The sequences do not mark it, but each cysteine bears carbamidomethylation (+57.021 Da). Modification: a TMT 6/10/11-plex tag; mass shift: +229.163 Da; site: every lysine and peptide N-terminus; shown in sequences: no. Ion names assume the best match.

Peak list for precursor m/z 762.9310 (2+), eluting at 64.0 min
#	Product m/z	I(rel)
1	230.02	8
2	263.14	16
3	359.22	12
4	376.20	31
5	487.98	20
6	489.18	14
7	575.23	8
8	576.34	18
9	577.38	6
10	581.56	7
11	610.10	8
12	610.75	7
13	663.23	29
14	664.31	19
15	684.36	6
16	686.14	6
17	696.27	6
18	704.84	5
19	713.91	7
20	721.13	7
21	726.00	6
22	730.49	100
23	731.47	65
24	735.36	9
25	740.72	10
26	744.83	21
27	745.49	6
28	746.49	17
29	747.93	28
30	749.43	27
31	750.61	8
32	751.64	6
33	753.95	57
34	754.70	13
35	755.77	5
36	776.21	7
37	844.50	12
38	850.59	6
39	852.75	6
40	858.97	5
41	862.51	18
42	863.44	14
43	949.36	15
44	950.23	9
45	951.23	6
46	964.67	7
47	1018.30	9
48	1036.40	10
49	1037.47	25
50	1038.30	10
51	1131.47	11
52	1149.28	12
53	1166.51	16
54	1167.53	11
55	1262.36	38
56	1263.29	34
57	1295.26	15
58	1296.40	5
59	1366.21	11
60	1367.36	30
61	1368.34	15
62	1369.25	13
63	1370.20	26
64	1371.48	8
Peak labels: 376.20 -> y1; 576.34 -> y3; 663.23 -> y4; 863.44 -> y6; 1037.47 -> y8; 1166.51 -> y9; 575.23 -> b3; 949.36 -> b7; 1036.40 -> b8; 1018.30 -> b8-H2O; 1131.47 -> b9-H2O; 359.22 -> b1 or y1-NH3; 753.95 -> prec-H2O 2+; 577.38 -> y3 isotope; 950.23 -> b7 isotope; 1038.30 -> y8 isotope; 1167.53 -> y9 isotope
Candidate: EESSSISSLK (very strong, 99%)
Calculated mass: 1523.8448 Da | Explained intensity: 28% | Cleavages seen: 8 of 9 | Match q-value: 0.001 | Precursor neutral mass: 1523.847 Da

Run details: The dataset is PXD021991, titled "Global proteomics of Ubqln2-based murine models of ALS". Species in the dataset: Homo sapiens and Mus musculus. Sample details: material: hippocampus; tmt channels: Ubqln2 knockout and wild type littermates mixed; method: TMT10-plex SPS-MS3, Orbitrap Fusion; fraction: 12. Digest: trypsin. Fragmentation was carried out by CID. MS2 resolution: low (0.5 m/z tolerance).